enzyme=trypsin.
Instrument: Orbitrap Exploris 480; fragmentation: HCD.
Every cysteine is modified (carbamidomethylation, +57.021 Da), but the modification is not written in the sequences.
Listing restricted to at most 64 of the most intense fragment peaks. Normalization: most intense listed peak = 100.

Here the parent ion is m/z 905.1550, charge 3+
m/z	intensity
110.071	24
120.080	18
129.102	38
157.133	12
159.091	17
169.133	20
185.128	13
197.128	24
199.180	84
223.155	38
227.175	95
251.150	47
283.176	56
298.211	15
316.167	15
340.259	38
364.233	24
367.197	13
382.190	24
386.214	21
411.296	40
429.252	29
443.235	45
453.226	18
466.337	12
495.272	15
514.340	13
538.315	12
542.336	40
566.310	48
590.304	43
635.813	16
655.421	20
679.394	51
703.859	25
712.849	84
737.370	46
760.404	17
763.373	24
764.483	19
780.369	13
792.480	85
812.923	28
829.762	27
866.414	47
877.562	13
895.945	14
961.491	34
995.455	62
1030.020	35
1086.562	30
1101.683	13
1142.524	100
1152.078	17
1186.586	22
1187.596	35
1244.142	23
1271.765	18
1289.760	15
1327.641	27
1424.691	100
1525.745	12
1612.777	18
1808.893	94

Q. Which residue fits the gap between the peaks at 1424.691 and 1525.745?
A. The interval measures 101.054 and matches threonine (T), residue mass 101.048.

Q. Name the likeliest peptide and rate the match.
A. LLLAMLHIPVSTPGKFEEFFGPGGR
Match confidence: 99%

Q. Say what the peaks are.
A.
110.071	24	Imm-H
120.080	18	Imm-F
129.102	38	unknown
157.133	12	internal-LA-CO
159.091	17	unknown
169.133	20	internal-PV-CO
185.128	13	internal-LA
197.128	24	internal-PV
199.180	84	a2
223.155	38	internal-LH-CO
227.175	95	b2
251.150	47	internal-LH
283.176	56	internal-PGK
298.211	15	internal-LLA
316.167	15	internal-LAM
340.259	38	b3
364.233	24	internal-LHI
367.197	13	unknown
382.190	24	internal-MLH
386.214	21	y4
411.296	40	b4
429.252	29	internal-LLAM
443.235	45	y5
453.226	18	internal-AMLH
466.337	12	unknown
495.272	15	internal-MLHI
514.340	13	a5
538.315	12	unknown
542.336	40	b5
566.310	48	unknown
590.304	43	y6
635.813	16	y11^2+
655.421	20	b6
679.394	51	unknown
703.859	25	unknown
712.849	84	y13^2+
737.370	46	y7
760.404	17	unknown
763.373	24	y14^2+
764.483	19	a7
780.369	13	unknown
792.480	85	b7
812.923	28	unknown
829.762	27	y23^3+
866.414	47	y8
877.562	13	unknown
895.945	14	y17-H2O^2+
961.491	34	y18^2+
995.455	62	y9
1030.020	35	y19^2+
1086.562	30	y20^2+
1101.683	13	b10
1142.524	100	y10
1152.078	17	y21^2+
1186.586	22	unknown
1187.596	35	y22^2+
1244.142	23	y23^2+
1271.765	18	unknown
1289.760	15	b12
1327.641	27	y12
1424.691	100	y13
1525.745	12	y14
1612.777	18	y15
1808.893	94	y17